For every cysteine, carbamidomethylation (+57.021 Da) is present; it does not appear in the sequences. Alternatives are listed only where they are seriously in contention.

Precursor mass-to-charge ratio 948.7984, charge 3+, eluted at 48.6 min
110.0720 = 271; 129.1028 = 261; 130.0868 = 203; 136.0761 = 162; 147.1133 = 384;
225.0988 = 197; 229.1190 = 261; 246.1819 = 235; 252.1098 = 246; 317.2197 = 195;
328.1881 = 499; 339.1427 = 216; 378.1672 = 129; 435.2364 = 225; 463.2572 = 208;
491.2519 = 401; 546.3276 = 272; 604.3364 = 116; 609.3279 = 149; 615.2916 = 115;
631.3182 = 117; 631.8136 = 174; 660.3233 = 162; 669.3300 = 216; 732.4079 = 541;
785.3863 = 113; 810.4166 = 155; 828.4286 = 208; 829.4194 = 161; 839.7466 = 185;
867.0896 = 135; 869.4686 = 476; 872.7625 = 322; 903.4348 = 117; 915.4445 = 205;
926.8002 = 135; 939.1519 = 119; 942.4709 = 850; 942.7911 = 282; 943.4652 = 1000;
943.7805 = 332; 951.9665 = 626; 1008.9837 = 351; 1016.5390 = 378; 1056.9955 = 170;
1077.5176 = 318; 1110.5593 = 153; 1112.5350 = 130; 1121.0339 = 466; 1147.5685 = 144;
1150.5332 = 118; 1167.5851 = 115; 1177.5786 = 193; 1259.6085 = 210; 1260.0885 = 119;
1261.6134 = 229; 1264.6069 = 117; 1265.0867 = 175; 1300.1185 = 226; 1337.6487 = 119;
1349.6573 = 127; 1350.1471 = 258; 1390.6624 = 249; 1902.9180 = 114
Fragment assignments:
942.4709 → b8
951.9665 → y17(2+)
732.4079 → y6
328.1881 → b3
869.4686 → y7
1121.0339 → y20(2+)
491.2519 → b4
147.1133 → y1
1016.5390 → y8
1008.9837 → y18(2+)
872.7625 → y23(3+)
1077.5176 → y19(2+)
942.7911 → precursor-H2O(3+)
546.3276 → y5
110.0720 → H immonium
229.1190 → b2
129.1028 → y1-H2O
1390.6624 → y11
252.1098 → internal HN
246.1819 → y2
1261.6134 → y10
1300.1185 → b23(2+)
435.2364 → y7(2+)
339.1427 → internal SHN
669.3300 → b13-H2O(2+)
463.2572 → a4
828.4286 → b7
130.0868 → y1-NH3
225.0988 → internal SH
317.2197 → y3
1177.5786 → y21(2+)
839.7466 → y22(3+)
1056.9955 → b19(2+)
136.0761 → Y immonium
810.4166 → b7-H2O
1110.5593 → b10
1147.5685 → y9
378.1672 → internal DVY
1349.6573 → b24(2+)
1337.6487 → b13-H2O
631.3182 → y10(2+)
903.4348 → y16(2+)
604.3364 → b5
1167.5851 → b11
1902.9180 → y17
Ranking:
- LDVYLSHNPAGTSVQ(deam)NMFHWTQAVK: good
Modifications: deamidation on Q15
Calculated monoisotopic mass: 2843.3701 Da
Mass error: +1.1 ppm
Protein's organism: Homo sapiens
Observed mass: 2843.373 Da
Residues the ladder does not order: L1-D2, T12-V14, T21-Q22

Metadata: The sample was prepared from Homo sapiens. Digested with trypsin. The spectra were recorded with HCD fragmentation.